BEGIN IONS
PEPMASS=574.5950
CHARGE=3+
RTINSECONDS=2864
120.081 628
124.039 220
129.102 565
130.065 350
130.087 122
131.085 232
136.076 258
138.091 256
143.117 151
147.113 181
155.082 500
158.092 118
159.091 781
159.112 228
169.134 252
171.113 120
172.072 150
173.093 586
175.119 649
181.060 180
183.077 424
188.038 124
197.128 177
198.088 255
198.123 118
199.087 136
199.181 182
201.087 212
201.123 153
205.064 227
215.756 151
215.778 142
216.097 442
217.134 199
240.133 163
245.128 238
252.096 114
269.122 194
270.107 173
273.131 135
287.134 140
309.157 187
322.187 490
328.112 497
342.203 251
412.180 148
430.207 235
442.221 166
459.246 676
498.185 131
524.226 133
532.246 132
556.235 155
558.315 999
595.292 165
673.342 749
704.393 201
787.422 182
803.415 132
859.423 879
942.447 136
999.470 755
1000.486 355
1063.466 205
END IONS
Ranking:
#1 EASQGSVGM[Oxidation]WDVHFR (99%)
Mods: oxidation on M9
Chemical formula: C74H108N22O24S
Mass error: +0.2 ppm
Explained intensity: 47%
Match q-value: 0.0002
Precursor neutral mass: 1720.763 Da
Cleavage: one end was not made by the enzyme
Residues whose order the peaks leave open: E1-A2, S3-V7, G8-M9
Annotated peaks: 558.32 is y4, 859.42 is y6, 159.09 is immonium W, 673.34 is y5, 459.25 is y3, 175.12 is y1, 120.08 is immonium F, 173.09 is a2, 322.19 is y2, 216.10 is int. SQ, 183.08 is b2-H2O, 198.09 is int. SQ-H2O, 205.06 is int. GM[Oxidation], 201.09 is b2, 270.11 is b3-H2O, 442.22 is y3-NH3, 287.13 is int. ASQ, 532.25 is y8++, 158.09 is y1-NH3

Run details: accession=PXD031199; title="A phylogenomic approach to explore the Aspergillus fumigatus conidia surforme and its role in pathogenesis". Experimental condition: material: conidial surface peptides (trypsin shaving); medium: potato dextrose agar. Protease: trypsin. The instrument was Q Exactive HF.